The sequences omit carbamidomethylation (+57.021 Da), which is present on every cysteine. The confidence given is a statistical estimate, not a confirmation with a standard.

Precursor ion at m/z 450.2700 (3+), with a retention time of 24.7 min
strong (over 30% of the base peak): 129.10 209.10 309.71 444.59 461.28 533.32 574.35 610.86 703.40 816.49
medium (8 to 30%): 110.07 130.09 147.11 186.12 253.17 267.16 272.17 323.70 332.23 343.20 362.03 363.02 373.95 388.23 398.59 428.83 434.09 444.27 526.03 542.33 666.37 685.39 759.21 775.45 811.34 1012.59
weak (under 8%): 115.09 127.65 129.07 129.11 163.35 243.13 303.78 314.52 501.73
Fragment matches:
147.11 → y1 +K
332.23 → y3 +GK
461.28 → y4 +E
574.35 → y5 +L
703.40 → y6 +E
816.49 → y7 +L
1012.59 → y9 +PV
542.33 → y10++ +A
610.86 → y11++ +H
533.32 → b5
267.16 → b5++
323.70 → b6++ +L
775.45 → b7 +E
388.23 → b7++
129.10 → y1-H2O
130.09 → y1-NH3
685.39 → y6-H2O
343.20 → y6-H2O++
444.27 → parent-H2O+++
444.59 → parent-NH3+++
186.12 → GK internal
209.10 → HA internal
243.13 → LE internal
110.07 → H immonium
Ranking:
#1 KHAPVLELEGKK (confident)
Modified residues: none | Chemical formula: C61H105N17O17 | Calculated mass: 1347.7874 Da | Precursor mass error: +0.5 ppm | Bonds covered: 9 of 11 | From protein: Adenylyl cyclase-associated protein 2 (CAP2, P40123) | Protein positions: 320-331 | Organism: Homo sapiens

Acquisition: The sample was obtained from Homo sapiens. Fragmented using HCD.